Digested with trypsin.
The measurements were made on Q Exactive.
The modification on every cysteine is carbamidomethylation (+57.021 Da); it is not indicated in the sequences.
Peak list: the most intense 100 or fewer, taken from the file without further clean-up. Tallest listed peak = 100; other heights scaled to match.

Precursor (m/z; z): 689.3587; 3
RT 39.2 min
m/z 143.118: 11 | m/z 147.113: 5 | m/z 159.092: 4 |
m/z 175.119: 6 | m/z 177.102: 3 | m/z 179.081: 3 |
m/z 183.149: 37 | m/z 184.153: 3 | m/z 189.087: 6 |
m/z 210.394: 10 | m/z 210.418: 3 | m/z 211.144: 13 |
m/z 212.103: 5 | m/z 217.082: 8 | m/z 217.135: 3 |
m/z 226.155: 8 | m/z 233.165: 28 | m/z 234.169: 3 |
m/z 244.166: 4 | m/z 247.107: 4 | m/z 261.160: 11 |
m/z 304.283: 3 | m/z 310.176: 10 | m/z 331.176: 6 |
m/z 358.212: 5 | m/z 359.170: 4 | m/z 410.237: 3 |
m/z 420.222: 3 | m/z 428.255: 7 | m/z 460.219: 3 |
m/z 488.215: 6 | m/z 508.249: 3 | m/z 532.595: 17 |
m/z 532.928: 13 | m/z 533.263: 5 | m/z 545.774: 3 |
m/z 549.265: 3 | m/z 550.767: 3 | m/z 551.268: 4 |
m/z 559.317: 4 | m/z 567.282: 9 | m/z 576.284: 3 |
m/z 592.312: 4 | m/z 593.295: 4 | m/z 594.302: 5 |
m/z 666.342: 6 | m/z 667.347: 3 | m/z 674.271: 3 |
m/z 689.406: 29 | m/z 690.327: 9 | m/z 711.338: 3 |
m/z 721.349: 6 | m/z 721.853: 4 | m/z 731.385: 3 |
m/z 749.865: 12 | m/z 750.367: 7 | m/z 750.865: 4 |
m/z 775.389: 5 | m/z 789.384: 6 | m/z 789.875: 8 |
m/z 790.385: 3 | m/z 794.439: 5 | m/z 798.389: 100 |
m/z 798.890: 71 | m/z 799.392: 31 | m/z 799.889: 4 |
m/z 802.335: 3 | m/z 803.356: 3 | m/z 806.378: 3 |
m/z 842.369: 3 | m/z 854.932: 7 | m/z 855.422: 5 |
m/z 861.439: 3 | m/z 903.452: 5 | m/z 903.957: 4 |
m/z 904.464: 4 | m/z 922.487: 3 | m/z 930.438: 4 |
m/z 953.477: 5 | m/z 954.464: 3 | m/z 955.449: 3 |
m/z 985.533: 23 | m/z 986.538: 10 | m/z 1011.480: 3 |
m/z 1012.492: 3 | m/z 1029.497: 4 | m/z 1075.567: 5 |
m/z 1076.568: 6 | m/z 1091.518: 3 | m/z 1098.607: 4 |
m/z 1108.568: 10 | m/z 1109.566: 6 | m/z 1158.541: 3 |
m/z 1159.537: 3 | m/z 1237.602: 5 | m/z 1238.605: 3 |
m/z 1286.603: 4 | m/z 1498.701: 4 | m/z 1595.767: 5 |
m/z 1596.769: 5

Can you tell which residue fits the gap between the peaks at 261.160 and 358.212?
The gap equals 97.052 and corresponds to proline (P), which has a residue mass of 97.053.

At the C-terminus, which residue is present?
K = lysine.

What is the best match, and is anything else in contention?
1. IFPLPGGFEGEQKVEQYK	confident

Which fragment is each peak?
y1 147.113
internal PL-CO 183.149
internal PL-CO M+1 184.153
internal PL 211.144
internal PGG 212.103
a2 233.165
a2 M+1 234.169
b2 261.160
y2 310.176
b3 358.212
internal PGGF 359.170
y3-H2O 420.222
internal PGGFE 488.215
y9-H2O++ 545.774
y4-H2O 549.265
y4 567.282
y5 666.342
y5 M+1 667.347
y12++ 721.349
y12++ M+1 721.853
y13++ 749.865
y13++ M+1 750.367
y13++ M+2 750.865
y14-H2O++ 789.384
y14-NH3++ 789.875
y6 794.439
y14++ 798.389
y14++ M+1 798.890
y14++ M+2 799.392
y14++ M+3 799.889
y15++ 854.932
y16++ 903.452
y16++ M+1 903.957
y16++ M+2 904.464
y7 922.487
y9-NH3 1091.518
y9 1108.568
y9 M+1 1109.566
y10 1237.602
y10 M+1 1238.605
y13 1498.701
y14 1595.767
y14 M+1 1596.769

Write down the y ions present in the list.
y1, y2, y4, y5, y6, y7, y9, y10, y12, y13, y14, y15 and y16.